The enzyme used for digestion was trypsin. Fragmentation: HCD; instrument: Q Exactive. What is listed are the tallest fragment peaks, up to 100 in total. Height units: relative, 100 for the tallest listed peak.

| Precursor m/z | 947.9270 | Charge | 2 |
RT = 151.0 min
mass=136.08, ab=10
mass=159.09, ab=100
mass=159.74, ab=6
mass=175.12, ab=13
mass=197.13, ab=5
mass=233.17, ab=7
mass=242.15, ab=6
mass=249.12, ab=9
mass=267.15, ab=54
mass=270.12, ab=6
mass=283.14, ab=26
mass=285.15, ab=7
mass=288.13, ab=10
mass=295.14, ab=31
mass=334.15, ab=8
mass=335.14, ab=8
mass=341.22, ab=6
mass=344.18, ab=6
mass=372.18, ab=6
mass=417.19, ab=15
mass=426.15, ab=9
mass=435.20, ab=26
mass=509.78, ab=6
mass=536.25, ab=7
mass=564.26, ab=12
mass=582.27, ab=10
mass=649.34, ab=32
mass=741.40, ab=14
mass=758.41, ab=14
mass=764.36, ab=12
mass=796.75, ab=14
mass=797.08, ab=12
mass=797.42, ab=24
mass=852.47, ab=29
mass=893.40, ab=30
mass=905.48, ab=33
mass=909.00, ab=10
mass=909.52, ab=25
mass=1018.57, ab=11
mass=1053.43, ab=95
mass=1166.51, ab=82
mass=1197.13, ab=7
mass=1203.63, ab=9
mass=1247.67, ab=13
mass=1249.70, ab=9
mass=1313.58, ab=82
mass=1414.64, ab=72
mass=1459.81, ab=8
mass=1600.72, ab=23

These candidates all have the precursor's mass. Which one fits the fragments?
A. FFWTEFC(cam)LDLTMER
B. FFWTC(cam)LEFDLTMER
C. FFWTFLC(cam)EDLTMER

FFWTFLC(cam)EDLTMER, listed as C. The b and y ions that match come to 10 for A, 10 for B and 13 for C.

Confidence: high, 99%
Marked peaks: 159.09 = immonium W | 1053.43 = y8 | 1166.51 = y9 | 1313.58 = y10 | 1414.64 = y11 | 267.15 = a2 | 649.34 = y5 | 295.14 = b2 | 893.40 = y7 | 435.20 = y3 | 1600.72 = y12 | 417.19 = y3-H2O | 175.12 = y1 | 564.26 = b4-H2O | 764.36 = y6 | 288.13 = WT internal | 582.27 = b4 | 249.12 = TF internal | 334.15 = FW internal | 536.25 = y4 | 270.12 = WT-H2O internal